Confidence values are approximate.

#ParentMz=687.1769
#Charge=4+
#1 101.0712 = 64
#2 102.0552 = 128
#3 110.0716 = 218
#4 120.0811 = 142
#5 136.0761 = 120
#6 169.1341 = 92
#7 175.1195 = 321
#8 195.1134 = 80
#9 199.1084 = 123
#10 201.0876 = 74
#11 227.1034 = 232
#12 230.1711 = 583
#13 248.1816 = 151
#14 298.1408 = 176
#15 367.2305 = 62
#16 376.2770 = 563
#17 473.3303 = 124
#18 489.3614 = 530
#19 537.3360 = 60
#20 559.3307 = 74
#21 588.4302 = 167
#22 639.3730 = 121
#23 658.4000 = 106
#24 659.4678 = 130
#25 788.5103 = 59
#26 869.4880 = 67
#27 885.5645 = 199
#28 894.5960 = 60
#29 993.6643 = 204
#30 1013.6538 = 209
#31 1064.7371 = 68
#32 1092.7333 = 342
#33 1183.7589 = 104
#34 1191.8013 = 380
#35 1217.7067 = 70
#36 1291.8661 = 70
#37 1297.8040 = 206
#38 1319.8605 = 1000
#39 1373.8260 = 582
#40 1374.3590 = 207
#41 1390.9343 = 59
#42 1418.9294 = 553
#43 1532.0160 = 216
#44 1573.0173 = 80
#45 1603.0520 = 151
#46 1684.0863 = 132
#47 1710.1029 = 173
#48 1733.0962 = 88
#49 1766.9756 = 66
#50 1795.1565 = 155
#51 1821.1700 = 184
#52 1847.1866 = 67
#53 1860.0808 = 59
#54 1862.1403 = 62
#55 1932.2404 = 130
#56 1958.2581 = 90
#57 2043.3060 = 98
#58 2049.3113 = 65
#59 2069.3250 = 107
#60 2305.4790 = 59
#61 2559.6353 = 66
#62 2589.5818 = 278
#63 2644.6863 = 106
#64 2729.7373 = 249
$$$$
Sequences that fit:
* [+229.1629]-HIGK[+229.1629]VVVQVLAEEPEAVLK[+229.1629]	0.99
Explained intensity: 56% | Backbone bonds with an ion: 16 of 18 | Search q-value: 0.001 | Taxon: Homo sapiens | Precursor neutral mass: 2744.678 Da
Explained peaks:
- 376.28: y1
- 489.36: y2
- 588.43: y3
- 659.47: y4
- 788.51: y5
- 885.56: y6
- 367.23: b1
- 537.34: b3
- 894.60: b4
- 993.66: b5
- 1092.73: b6
- 1191.80: b7
- 1319.86: b8
- 1418.93: b9
- 1532.02: b10
- 1603.05: b11
- 1064.74: a6
- 1291.87: a8
- 1390.93: a9
- 199.11: int EP-CO
- 201.09: int AE
- 227.10: int EP
- 298.14: int PEA
- 101.07: Q immonium
- 102.06: E immonium
- 110.07: H immonium
- 230.17: whole tag

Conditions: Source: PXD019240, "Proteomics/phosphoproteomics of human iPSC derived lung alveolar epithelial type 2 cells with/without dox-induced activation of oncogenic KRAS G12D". Sample: Homo sapiens. The peptides result from digestion with trypsin. Mass spectrometer: Q Exactive HF-X. The software merged each recognised isotope cluster into one peak at charge 1.